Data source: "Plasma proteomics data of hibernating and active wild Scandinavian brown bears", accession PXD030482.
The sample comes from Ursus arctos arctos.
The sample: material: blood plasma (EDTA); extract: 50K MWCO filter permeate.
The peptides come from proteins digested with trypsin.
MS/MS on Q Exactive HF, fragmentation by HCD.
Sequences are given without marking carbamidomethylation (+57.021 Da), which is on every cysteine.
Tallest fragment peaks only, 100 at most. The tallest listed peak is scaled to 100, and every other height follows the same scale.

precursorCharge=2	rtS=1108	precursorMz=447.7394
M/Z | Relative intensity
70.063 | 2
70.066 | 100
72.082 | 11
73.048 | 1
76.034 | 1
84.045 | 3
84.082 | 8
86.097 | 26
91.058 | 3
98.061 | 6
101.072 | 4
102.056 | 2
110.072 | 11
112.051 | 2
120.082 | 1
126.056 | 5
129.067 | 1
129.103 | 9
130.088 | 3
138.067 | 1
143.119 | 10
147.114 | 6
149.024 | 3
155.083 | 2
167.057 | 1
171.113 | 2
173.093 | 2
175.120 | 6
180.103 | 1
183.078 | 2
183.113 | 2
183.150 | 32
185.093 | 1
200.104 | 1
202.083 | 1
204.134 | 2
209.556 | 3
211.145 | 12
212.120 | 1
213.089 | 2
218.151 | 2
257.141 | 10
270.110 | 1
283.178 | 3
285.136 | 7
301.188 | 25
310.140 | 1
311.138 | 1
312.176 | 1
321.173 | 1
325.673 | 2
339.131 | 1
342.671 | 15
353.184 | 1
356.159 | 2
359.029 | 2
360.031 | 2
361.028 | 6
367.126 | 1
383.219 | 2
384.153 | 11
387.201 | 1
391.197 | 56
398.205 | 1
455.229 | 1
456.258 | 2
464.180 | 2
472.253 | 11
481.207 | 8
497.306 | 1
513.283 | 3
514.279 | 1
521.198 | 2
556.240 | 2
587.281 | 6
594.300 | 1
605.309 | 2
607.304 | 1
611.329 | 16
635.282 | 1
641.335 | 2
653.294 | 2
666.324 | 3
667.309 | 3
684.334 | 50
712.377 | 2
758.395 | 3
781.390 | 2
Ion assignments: y1 +K = 147.11; y2 +G = 204.13; y3 +P = 301.19; y5 +GN = 472.25; y6 +D = 587.28; y7 +P = 684.33; y7^2 = 342.67; y8 +P = 781.39; y8^2 = 391.20; b2 +LP = 211.15; y1-H2O = 129.10; y1-NH3 = 130.09; y3-H2O = 283.18; y4-NH3 = 398.21; y5-NH3 = 455.23; y6-H2O^2 = 285.14; y7-H2O = 666.32; y7-NH3 = 667.31; a2 = 183.15; internal PG = 155.08; internal PD-CO = 185.09; internal PD = 213.09; internal PDG = 270.11; internal PPD = 310.14; internal PDGN = 384.15; internal PPDGN = 481.21; immonium P = 70.07; immonium K-NH3 = 84.08; immonium L/I = 86.10
Candidate: LPPDGNPGK
Match probability: 99%
Mods: none
Chemical formula: C39H63N11O13
Matched intensity: 70%
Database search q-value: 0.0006
Peptide ends: one end was not made by the enzyme